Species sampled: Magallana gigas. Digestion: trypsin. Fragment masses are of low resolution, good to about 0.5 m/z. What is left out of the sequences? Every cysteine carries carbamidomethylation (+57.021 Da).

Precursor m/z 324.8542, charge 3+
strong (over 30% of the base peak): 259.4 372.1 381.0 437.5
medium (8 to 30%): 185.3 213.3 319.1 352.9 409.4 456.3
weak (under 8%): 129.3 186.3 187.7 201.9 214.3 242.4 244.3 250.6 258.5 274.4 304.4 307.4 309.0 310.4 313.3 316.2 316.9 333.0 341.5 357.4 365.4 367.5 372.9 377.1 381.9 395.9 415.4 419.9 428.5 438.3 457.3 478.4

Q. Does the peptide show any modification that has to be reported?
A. Modifications to report: none.

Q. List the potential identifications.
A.
- VLQDDKVR	99%

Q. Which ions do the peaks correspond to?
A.
185.3 → a2
213.3 → b2
259.4 → y4^2
316.9 → y5^2
319.1 → prec-H2O^3
381.0 → y6^2
437.5 → y7^2
456.3 → b4
457.3 → b4 isotope

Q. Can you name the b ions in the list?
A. b2 and b4.

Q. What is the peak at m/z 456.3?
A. mz=456.3; ion=b4; description=the first 4 residues (VLQD), charge 1+

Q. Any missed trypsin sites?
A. Missed cleavages: 1; C-terminal to K6.

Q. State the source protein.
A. Mitochondria-eating protein C-terminal domain-containing protein (A0A8W8KMA0), residues 522 to 529; the same sequence is also encoded elsewhere (other genes: 1).